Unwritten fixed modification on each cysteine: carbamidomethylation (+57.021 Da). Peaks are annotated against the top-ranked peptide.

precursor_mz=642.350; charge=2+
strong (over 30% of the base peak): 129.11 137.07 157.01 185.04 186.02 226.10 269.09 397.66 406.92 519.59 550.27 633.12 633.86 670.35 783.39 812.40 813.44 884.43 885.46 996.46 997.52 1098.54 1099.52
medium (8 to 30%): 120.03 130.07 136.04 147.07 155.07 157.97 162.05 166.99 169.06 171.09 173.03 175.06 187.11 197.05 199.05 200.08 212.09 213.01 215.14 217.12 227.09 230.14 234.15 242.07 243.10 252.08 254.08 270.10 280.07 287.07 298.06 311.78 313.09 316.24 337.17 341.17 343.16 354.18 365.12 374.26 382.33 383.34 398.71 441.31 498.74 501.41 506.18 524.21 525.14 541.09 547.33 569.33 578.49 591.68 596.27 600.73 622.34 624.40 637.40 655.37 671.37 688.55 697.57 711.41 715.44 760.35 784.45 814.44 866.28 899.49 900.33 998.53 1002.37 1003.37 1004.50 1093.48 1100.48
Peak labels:
185.04: y(1) +R(+10)
313.09: y(2) +Q
441.31: y(3) +Q
569.33: y(4) +Q
670.35: y(5) +T
783.39: y(6) +L
884.43: y(7) +T
997.52: y(8) +L
1098.54: y(9) +T
550.27: y(9)(2+)
287.07: b(3) +GQT
715.44: b(7)
1099.52: b(10) +QQQ
169.06: b(2)-NH3
269.09: b(3)-H2O
596.27: b(6)-H2O
633.12: prec-H2O(2+)
671.37: y(5) iso1
784.45: y(6) iso1
885.46: y(7) iso1
998.53: y(8) iso1
1100.48: b(10) iso1
Suggested sequence: GQTLTLTQQQR(+10) (almost certain)
Formula: C46[13C]6H92N14[15N]4O19 | Cleavages seen: 9 of 10 | From protein: Calcium-transporting ATPase type 2C member 1 (ATP2C1, P98194) | Precursor neutral mass: 1282.685 Da

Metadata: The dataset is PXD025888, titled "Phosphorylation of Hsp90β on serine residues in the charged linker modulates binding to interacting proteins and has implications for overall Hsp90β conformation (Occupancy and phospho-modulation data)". Sample from Homo sapiens. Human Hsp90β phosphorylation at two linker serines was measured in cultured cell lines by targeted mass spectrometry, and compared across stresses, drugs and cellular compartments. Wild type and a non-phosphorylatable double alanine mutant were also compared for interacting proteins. Acquisition was done on Orbitrap Fusion. Expect fragment mass errors of up to 0.5 m/z.